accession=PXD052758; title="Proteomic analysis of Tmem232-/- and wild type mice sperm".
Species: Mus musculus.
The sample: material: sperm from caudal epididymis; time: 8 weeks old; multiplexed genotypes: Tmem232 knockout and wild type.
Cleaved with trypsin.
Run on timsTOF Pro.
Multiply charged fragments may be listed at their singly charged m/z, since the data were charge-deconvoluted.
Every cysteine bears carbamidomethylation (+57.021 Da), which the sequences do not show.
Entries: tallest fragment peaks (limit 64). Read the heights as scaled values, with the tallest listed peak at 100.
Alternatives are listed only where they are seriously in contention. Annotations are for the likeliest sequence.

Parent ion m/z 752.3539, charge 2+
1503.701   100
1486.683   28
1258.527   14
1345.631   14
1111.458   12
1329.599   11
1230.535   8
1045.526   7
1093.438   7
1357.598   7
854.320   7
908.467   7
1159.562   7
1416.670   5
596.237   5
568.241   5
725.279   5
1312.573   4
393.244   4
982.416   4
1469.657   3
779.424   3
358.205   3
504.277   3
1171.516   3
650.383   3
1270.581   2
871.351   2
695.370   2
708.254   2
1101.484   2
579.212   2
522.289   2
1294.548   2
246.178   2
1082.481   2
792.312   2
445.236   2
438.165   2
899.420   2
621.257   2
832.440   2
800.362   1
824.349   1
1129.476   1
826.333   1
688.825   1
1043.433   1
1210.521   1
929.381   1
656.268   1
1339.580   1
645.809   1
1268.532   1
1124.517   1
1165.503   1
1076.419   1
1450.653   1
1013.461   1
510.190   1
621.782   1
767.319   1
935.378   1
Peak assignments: 1503.701 (p), 1258.527 (b11), 1345.631 (y11), 1111.458 (b10), 1329.599 (a12), 1230.535 (a11), 1045.526 (y8), 1093.438 (b10-H2O), 1357.598 (b12), 854.320 (b8), 908.467 (y7), 1159.562 (y9), 1416.670 (y12), 596.237 (b6), 568.241 (a6), 725.279 (b7), 393.244 (y3), 982.416 (b9), 779.424 (y6), 504.277 (y4-H2O), 650.383 (y5), 708.254 (b7-NH3), 579.212 (b6-NH3), 522.289 (y4), 246.178 (y2), 621.257 (b11-NH3++), 826.333 (a8), 1339.580 (b12-H2O), 510.190 (int. ENHE)
Proposed peptide: SAGENHEEKEFVK, firm
Formula: C64H98N18O24
Intensity explained: 75%
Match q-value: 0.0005
Measured neutral mass: 1502.693 Da
Cleavage: one end was not made by the enzyme